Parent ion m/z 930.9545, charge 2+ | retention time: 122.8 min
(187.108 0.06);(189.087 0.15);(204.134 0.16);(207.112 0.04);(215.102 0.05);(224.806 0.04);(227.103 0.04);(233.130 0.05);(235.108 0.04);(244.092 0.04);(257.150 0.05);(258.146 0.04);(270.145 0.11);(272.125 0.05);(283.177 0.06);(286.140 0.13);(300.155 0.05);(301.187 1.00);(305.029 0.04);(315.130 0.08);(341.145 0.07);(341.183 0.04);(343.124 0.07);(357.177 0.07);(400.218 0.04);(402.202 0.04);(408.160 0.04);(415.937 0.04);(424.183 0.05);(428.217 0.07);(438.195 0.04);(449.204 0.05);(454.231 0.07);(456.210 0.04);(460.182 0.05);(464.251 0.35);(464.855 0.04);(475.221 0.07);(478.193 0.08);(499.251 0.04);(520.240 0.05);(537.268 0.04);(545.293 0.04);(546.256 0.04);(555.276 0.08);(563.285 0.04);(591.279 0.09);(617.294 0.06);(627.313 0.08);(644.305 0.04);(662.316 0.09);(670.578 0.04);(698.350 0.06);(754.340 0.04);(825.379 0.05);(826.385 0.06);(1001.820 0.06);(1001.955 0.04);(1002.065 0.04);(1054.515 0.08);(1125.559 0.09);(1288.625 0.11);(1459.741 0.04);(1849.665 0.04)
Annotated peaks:
204.134  y2
301.187  y3
464.251  y4
627.313  y5
698.350  y6
1054.515  y10
1125.559  y11
563.285  y11 2+
1288.625  y12
189.087  b2
187.108  y2-NH3
283.177  y3-H2O
270.145  b3-H2O
555.276  b6-H2O
207.112  int(YA-CO)
215.102  int(VD)
235.108  int(YA)
244.092  int(AGD)
272.125  int(VDG)
286.140  int(DGL)
300.155  int(DIA)
315.130  int(AAGD)
357.177  int(AGDI)
424.183  int(YYP)
449.204  int(DGLY)
Peptide call: TSVDGLYAAGDIAYYPGK
Match probability: 0.99
Other candidates: none found
PTMs: none
Error: +0.2 ppm
Matched intensity: 61%
Bonds covered: 9 of 17
Organism: Chlorobaculum tepidum
Precursor neutral mass: 1859.894 Da

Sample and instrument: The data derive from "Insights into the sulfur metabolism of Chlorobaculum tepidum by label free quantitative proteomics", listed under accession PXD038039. Origin (species): Chlorobaculum tepidum TLS. The sample: material: whole cell lysate; time: 20 hours post incubation. Digestion of the proteins employed trypsin. The spectra were recorded with HCD fragmentation.